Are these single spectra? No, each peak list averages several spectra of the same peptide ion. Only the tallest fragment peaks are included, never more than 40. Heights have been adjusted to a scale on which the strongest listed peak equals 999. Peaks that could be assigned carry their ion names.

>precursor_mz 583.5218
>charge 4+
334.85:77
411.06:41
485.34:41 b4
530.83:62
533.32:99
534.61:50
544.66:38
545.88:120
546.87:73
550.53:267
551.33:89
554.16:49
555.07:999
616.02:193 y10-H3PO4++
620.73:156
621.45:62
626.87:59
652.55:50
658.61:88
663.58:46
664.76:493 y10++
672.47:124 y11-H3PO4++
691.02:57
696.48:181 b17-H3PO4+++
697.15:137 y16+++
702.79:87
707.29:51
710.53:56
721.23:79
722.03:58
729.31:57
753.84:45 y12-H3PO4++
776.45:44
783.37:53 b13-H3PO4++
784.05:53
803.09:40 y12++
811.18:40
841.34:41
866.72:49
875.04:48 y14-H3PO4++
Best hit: NKLEQNYLHIS(ph)NEDKYDK (highly likely)
Modified residues: phosphorylation on S11
Molecular formula: C98H152N27O37P
Calculated mass: 2330.0580 Da
Intensity explained: 30%
Backbone bonds with an ion: 4 of 17
Order not fixed by the main ion series: N1-K2, L3-E4, Q5-N6, Y7-L8, H9-K18

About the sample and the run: Origin (species): Plasmodium falciparum. Fragmentation used: CID. Fragment m/z values are accurate only to about 0.5.